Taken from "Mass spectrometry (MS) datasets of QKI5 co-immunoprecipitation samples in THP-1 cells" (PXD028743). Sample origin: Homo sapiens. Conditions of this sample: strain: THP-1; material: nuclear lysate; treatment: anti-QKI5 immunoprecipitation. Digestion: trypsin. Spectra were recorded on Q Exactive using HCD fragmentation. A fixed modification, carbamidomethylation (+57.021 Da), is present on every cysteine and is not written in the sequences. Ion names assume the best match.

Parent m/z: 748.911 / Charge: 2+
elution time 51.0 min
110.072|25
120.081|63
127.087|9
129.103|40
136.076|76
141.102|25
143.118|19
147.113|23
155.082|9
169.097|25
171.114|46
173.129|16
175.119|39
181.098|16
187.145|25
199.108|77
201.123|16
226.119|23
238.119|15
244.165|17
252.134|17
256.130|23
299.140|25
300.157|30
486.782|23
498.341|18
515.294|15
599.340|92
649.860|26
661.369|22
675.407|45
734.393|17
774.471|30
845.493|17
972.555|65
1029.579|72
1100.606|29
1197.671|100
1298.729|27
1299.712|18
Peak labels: 1197.671: y11; 599.340: y11^2+; 199.108: b2; 1029.579: y9; 972.555: y8; 171.114: a2; 175.119: y1; 300.157: b3; 1100.606: y10; 1298.729: y12; 649.860: y12^2+; 141.102: int(PA-CO); 169.097: int(PA); 486.782: y8^2+; 226.119: int(PAG); 256.130: int(GPT); 661.369: y5; 498.341: y4; 181.098: b2-H2O; 238.119: int(GPT-H2O); 515.294: y9^2+; 155.082: int(GP); 127.087: int(GP-CO)
Leading candidate: TPTPAGPTIM[Dioxidation]PLIR - 90%
Modifications: dioxidation on M10
Molecular formula: C66H113N17O20S
Intensity explained: 63%
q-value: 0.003
From protein: KH domain-containing RNA-binding protein QKI (QKI, Q96PU8)
Location: 243-256
Organism: Homo sapiens
Neutral mass: 1495.807 Da
Residues whose order the peaks leave open: T1-P2, P7-I9, P11-I13